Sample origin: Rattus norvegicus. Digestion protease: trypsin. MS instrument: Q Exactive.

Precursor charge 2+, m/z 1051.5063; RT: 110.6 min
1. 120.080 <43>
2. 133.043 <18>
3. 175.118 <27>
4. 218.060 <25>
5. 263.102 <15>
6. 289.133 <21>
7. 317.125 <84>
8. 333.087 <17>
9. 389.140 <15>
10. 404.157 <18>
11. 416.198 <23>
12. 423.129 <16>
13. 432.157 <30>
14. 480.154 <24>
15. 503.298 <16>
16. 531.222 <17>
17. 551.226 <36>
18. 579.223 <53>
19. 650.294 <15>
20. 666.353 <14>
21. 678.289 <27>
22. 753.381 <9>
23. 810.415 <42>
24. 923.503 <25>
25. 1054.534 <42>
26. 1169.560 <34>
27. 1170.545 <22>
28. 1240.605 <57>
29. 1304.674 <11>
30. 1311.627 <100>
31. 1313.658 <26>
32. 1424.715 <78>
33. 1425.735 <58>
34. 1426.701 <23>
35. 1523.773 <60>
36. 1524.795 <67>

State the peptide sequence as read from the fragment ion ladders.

Precursor neutral mass is 2100.998 Da (m/z 1051.5063, charge state 2+).

With water plus a proton (19.018) as the starting point, the y ladder from the C-terminus reads:
y1 175.118: +156.100 = R
y? 503.298: +328.180 = an open gap
y? 666.353: +163.055 = Y
y? 753.381: +87.028 = S
y? 810.415: +57.034 = G
y? 923.503: +113.088 = L/I
y? 1054.534: +131.031 = M
y? 1169.560: +115.026 = D
y? 1240.605: +71.045 = A
y? 1311.627: +71.022 = A
y? 1424.715: +113.088 = L/I
y? 1523.773: +99.058 = V
Delta (MH+ - last y): 578.23 = an open gap

b series, read from the N-terminus, starting from a proton (1.007):
b2 263.102: +262.095 = a gap that could be D + F, or M + M
b3 423.129: +160.027 = C(+57.02)
b4 480.154: +57.025 = G
b5 579.223: +99.069 = V
b6 678.289: +99.066 = V

From these steps alone: [262.095 Da]C(+57.02)GVVLAADMLGSY[328.180 Da]R. L = Leu or Ile.

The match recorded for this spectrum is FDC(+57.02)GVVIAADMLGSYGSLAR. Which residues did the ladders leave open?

262.095 Da is FD, whose residues add up to 262.095.
328.180 Da is GSLA, whose residues add up to 328.175.
Its calculated mass is 2100.997 Da, and the precursor gives 2100.998.

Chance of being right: 99%
Fragment matches:
175.118: y1
503.298: y5
666.353: y6
753.381: y7
810.415: y8
923.503: y9
1054.534: y10
1169.560: y11
1240.605: y12
1311.627: y13
1424.715: y14
1523.773: y15
263.102: b2
423.129: b3
480.154: b4
579.223: b5
678.289: b6
551.226: a5
650.294: a6
218.060: int C(+57.02)G
317.125: int C(+57.02)GV
333.087: int DC(+57.02)G
416.198: int C(+57.02)GVV
120.080: Imm-F
133.043: Imm-C(cam)